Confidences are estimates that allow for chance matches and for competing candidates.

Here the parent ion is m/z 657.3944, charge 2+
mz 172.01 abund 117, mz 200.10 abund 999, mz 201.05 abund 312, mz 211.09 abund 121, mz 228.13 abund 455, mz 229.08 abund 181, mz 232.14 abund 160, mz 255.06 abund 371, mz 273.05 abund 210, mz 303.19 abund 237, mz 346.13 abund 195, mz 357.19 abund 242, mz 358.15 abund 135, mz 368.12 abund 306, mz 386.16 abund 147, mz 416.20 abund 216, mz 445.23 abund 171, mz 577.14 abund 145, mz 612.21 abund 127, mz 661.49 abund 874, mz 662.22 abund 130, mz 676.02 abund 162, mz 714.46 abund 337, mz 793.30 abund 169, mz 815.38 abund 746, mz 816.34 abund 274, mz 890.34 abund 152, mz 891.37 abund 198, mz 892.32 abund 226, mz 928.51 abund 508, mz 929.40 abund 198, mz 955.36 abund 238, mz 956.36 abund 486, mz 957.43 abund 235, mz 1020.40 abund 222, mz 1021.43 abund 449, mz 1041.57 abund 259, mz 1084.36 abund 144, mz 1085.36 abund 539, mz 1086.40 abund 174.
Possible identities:
1) NGTLITGVIVAQK: 99%
Modifications: none | Molecular formula: C58H104N16O18 | Precursor mass error: +2.1 ppm | Measured neutral mass: 1312.774 Da | Order not fixed by the main ion series: N1-G2, G7-I9, A11-K13
Interpreted peaks: [(815.38, "y8"), (928.51, "y9"), (255.06, "b3-H2O"), (714.46, "y7"), (368.12, "b4-H2O"), (816.34, "y8 isotope"), (1041.57, "y10"), (273.05, "b3"), (929.40, "y9 isotope"), (346.13, "y3"), (445.23, "y4"), (386.16, "b4"), (172.01, "b2")]

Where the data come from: Taxonomy: Filifactor alocis. Experimental condition: material: cells; medium: fastidious anaerobe agar; time: 3 days; extract: tryptic digest (PreOmics iST). The proteins underwent trypsin digestion. The peptide ions were fragmented by HCD; the mass spectrometer was Orbitrap Fusion. Expect fragment mass errors of up to 0.5 m/z.